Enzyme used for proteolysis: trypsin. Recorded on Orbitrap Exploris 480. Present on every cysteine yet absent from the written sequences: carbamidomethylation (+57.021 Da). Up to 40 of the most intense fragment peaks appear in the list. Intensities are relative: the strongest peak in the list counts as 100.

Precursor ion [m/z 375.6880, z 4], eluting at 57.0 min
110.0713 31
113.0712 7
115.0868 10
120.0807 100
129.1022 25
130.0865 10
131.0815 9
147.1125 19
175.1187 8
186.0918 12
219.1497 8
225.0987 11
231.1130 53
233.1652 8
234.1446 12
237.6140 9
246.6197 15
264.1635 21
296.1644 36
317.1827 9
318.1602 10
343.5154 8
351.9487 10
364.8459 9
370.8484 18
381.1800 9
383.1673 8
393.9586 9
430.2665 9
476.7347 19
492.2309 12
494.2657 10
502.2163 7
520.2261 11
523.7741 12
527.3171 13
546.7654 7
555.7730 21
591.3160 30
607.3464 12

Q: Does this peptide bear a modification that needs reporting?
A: Yes, this peptide carries oxidation on M11.

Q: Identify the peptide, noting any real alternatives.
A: EFLGTHSHPLM(+15.99)SK
Chance of being right: 0.99
Not ruled out: none found

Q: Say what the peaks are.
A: 110.0713 = immonium H, 120.0807 = immonium F, 129.1022 = y1-H2O, 130.0865 = y1-NH3, 147.1125 = y1, 225.0987 = int HS, 234.1446 = y2, 264.1635 = y5-CH4SO++, 296.1644 = y5++, 317.1827 = y3-CH4SO, 318.1602 = y8+++, 370.8484 = y10+++, 381.1800 = y3, 383.1673 = int GTHS, 430.2665 = y4-CH4SO, 476.7347 = y8++, 494.2657 = y4, 523.7741 = y10-CH4SO++, 527.3171 = y5-CH4SO, 546.7654 = y10-H2O++, 555.7730 = y10++, 591.3160 = y5

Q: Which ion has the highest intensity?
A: The ion at m/z 120.0807 is immonium F, corresponding to the immonium ion of phenylalanine.

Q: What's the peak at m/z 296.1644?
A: Identity of m/z 296.1644: y5++ - the last 5 residues (PLMSK), charge 2+.

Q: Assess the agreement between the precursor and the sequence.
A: theoretical_mz=375.6882; error=-0.6 ppm.

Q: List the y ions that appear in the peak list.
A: y1, y2, y3, y4, y5, y8 and y10.